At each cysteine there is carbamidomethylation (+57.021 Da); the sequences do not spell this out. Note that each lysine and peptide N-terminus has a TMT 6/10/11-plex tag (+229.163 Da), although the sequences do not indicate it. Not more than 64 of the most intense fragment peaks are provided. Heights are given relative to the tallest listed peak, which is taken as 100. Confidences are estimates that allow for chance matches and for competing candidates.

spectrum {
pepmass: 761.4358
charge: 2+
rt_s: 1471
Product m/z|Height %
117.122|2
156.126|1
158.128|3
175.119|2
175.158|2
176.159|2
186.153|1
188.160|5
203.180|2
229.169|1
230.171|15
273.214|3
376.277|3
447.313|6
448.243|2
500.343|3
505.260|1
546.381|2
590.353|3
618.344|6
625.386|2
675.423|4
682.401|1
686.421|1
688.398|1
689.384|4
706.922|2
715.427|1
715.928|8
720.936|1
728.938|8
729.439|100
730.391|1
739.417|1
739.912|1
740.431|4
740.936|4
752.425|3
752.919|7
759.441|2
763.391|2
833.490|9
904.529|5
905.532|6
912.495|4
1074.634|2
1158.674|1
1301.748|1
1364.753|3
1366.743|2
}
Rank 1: AM(+15.99)GIAGTEVAK [secure]
Molecular formula: C60[13C]8H118N14[15N]2O20S
Calculated mass: 1520.8638 Da
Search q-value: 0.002
Observed mass: 1520.857 Da
Cleavage: one end was not made by the enzyme
Residues whose order the peaks leave open: A1-M2, G6-T7
Peak labels:
- intact tag, 230.171
- a1, 273.214
- y1, 376.277
- y2, 447.313
- b2, 448.243
- b3, 505.260
- y3, 546.381
- a4, 590.353
- b4, 618.344
- b5-CH4SO, 625.386
- y4, 675.423
- b5, 689.384
- precursor-CH4SO++, 729.439
- precursor-H2O++, 752.425
- precursor-NH3++, 752.919
- y5-NH3, 759.441
- y6, 833.490
- y7, 904.529
- b8-CH4SO, 912.495
- y9, 1074.634

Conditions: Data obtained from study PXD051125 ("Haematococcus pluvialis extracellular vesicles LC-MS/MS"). The study profiles the proteins of extracellular vesicles isolated from the culture medium of the microalga Haematococcus pluvialis at three growth stages (green vegetative motile, green nonmotile, red nonmotile cyst), grown under high light and sodium acetate stress. Two biological replicates per stage were TMT-labelled, pooled, and fractionated by HPLC before LC-MS/MS. Conditions of this sample: organism: Haematococcus pluvialis; material: extracellular vesicles from culture medium; treatment: high light (350 µmol/m2/s) and sodium acetate (45 mM) stress; extract: exosome protein extraction kit, tryptic peptides; method: TMT labelling, HPLC fractionation, LC-MS/MS. The protein sample was treated with trypsin for digestion.